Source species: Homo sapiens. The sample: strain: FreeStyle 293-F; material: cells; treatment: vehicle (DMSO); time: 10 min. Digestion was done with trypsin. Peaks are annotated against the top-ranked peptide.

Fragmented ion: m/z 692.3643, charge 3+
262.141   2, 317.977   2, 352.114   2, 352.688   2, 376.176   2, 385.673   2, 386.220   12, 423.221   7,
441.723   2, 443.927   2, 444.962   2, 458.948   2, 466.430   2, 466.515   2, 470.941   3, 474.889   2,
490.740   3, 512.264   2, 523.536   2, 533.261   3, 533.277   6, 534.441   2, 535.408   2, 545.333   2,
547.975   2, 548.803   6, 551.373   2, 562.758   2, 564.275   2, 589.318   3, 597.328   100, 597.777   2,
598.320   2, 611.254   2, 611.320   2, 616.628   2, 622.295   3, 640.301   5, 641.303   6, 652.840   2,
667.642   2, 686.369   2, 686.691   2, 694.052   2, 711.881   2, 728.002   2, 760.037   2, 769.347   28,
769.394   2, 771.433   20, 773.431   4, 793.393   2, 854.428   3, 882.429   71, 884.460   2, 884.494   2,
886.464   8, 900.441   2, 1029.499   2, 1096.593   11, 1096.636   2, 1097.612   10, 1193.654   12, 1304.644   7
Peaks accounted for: 545.333 y4 | 771.433 y6 +PE | 386.220 y6 2+ | 886.464 y7 +D | 1096.593 y9 +PL | 548.803 y9 2+ | 1193.654 y10 +P | 597.328 y10 2+ | 640.301 b5 | 769.347 b6 +E | 882.429 b7 +L | 441.723 b7 2+ | 1304.644 b11 | 622.295 b5-H2O | 376.176 b6-H2O 2+ | 686.369 p-H2O 3+ | 686.691 p-NH3 3+ | 423.221 internal PPLD
Top candidate: [Carbamidomethyl]-RAPEEELPPLDPEEIRK - 30% / anything else - 70%
Measured neutral mass: 2074.071 Da